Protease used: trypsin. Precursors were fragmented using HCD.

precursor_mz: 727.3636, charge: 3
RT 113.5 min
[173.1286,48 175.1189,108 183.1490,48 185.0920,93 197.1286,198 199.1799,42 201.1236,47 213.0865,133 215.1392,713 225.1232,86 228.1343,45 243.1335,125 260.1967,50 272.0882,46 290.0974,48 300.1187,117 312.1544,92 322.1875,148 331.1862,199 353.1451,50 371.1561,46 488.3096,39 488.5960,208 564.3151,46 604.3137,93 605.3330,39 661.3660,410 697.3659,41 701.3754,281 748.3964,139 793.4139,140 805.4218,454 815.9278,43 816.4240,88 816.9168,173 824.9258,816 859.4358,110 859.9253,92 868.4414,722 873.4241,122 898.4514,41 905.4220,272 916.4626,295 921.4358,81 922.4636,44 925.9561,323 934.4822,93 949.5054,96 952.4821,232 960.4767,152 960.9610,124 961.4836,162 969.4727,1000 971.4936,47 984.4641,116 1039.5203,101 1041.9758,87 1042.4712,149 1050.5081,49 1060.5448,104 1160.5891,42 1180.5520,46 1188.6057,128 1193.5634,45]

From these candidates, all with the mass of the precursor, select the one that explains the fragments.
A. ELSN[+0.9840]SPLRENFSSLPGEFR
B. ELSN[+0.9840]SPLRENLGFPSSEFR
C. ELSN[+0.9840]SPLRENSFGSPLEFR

Answer: C

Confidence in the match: near certain
Identified fragments:
m/z 173.13: internal LS-CO
m/z 175.12: y1
m/z 185.09: internal SP
m/z 201.12: internal LS
m/z 215.14: a2
m/z 225.12: b2-H2O
m/z 243.13: b2
m/z 272.09: internal SN[+0.9840]S-H2O
m/z 290.10: internal SN[+0.9840]S
m/z 300.12: internal N[+0.9840]SP
m/z 312.15: b3-H2O
m/z 322.19: y2
m/z 331.19: y5 2+
m/z 564.32: y4
m/z 661.37: y5
m/z 697.37: internal PLRENS
m/z 748.40: y6
m/z 805.42: y7
m/z 815.93: y14-H2O 2+
m/z 824.93: y14 2+
m/z 859.44: y15-H2O 2+
m/z 859.93: y15-NH3 2+
m/z 868.44: y15 2+
m/z 921.44: b17-NH3 2+
m/z 925.96: y16 2+
m/z 934.48: y8-H2O
m/z 952.48: y8
m/z 960.96: y17-NH3 2+
m/z 969.47: y17 2+
m/z 1039.52: y9